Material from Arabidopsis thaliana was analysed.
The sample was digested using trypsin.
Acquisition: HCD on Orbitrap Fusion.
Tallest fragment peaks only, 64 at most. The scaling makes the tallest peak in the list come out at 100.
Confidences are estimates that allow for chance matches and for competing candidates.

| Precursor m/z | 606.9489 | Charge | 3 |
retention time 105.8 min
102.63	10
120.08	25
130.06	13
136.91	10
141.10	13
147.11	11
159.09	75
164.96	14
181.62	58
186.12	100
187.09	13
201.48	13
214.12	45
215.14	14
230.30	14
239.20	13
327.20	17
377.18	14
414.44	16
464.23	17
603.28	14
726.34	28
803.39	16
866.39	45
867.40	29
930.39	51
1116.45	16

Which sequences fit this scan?
* NVLTQFWGM(+15.99)DFTTDK (very strong)

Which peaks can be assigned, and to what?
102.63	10 unknown
120.08	25 F immonium
130.06	13 unknown
136.91	10 unknown
141.10	13 unknown
147.11	11 y1
159.09	75 W immonium
164.96	14 unknown
181.62	58 unknown
186.12	100 a2
187.09	13 unknown
201.48	13 unknown
214.12	45 b2
215.14	14 int(LT)
230.30	14 unknown
239.20	13 unknown
327.20	17 b3
377.18	14 int(TQF)
414.44	16 unknown
464.23	17 y4
603.28	14 unknown
726.34	28 y6
803.39	16 unknown
866.39	45 y8-CH4SO
867.40	29 unknown
930.39	51 y8
1116.45	16 y9

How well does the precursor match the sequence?
Calculation gives m/z 606.9504, hence an error of -2.5 ppm.

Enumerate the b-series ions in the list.
b2 and b3.

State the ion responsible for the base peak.
The signal at m/z 186.12 corresponds to a2, namely the first 2 residues (NV), charge 1+, minus CO.

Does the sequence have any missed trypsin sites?
The peptide contains none.